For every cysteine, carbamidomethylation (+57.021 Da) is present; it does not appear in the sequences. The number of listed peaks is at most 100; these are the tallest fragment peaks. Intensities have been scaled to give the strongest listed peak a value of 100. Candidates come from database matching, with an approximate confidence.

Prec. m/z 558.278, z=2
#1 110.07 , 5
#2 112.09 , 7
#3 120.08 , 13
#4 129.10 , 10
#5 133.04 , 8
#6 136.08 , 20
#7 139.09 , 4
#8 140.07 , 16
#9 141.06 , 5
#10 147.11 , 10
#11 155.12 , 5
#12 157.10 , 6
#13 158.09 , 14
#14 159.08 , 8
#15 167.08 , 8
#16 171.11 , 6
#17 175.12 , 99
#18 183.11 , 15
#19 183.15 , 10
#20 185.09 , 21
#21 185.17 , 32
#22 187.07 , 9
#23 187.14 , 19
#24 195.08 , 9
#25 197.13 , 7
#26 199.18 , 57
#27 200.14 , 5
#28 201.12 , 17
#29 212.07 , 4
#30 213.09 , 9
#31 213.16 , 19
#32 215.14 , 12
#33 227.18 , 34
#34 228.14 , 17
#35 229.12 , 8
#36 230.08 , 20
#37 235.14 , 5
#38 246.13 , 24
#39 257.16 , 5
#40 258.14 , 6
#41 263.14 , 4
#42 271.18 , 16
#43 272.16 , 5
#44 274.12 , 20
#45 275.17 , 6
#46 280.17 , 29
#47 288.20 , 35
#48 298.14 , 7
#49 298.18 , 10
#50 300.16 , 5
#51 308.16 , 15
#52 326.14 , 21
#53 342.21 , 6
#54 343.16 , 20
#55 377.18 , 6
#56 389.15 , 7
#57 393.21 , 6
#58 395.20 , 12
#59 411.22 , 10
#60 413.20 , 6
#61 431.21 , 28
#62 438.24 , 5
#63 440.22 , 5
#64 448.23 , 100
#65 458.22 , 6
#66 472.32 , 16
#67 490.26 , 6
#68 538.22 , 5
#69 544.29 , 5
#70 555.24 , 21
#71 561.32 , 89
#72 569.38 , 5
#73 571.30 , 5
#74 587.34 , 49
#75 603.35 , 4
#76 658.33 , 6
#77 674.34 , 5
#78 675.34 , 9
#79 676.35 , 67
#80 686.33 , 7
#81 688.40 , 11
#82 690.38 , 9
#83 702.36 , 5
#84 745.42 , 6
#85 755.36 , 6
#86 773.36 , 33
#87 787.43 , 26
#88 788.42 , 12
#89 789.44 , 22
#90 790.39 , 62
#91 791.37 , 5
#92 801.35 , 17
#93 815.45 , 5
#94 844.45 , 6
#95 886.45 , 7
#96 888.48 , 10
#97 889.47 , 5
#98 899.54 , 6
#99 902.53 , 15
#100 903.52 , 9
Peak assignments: imm R-NH3 112.09 | imm C(cam) 133.04 | y1-NH3 158.09 | y1 175.12 | a2 185.09 | TL-CO internal 187.14 | b2-H2O 195.08 | TL-H2O internal 197.13 | LN-CO internal 200.14 | DI-CO internal 201.12 | b2 213.09 | TL internal 215.14 | LN internal 228.14 | DI internal 229.12 | ND internal 230.08 | IC-CO internal 246.13 | y2-NH3 271.18 | IC internal 274.12 | y2 288.20 | a3 298.18 | b3-H2O 308.16 | LND internal 343.16 | DIC internal 389.15 | y3-NH3 431.21 | b4 440.22 | y3 448.23 | b5-NH3 538.22 | y4-NH3 544.29 | b5 555.24 | y4 561.32 | y5-H2O 658.33 | y5 676.35 | y6-NH3 773.36 | y6 790.39 | y7-NH3 886.45
Call: [Gln->pyro-Glu]-QTLNDICLR
Confidence: 0.99
Runners-up: none in contention
Modifications: cyclisation to pyroglutamate on the N-terminus
Elemental formula: C46H78N14O16S
Theoretical neutral mass: 1114.5441 Da
Share of listed intensity explained: 54%
Cleavages seen: 7 of 8
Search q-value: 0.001
Order not fixed by the main ion series: Q1-T2

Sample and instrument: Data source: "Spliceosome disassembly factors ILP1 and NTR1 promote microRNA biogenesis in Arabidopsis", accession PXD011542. The specimen is from Arabidopsis thaliana. Study of how the intron lariat spliceosome disassembly factors ILP1 and NTR1 promote microRNA biogenesis in Arabidopsis. Immunoprecipitation with GFP-Trap from flowers of plants expressing ILP1-GFP or free GFP (35S-GFP control), followed by LC-MS/MS, identifies ILP1-interacting proteins such as NTR1. The sample: material: flowers; genotype: ILP1-GFP transgenic; treatment: pull-down with ILP1-GFP bait; extract: GFP-Trap immunoprecipitate. Cleaved with trypsin. The measurements used LTQ Orbitrap Elite as the mass spectrometer and HCD for fragmentation.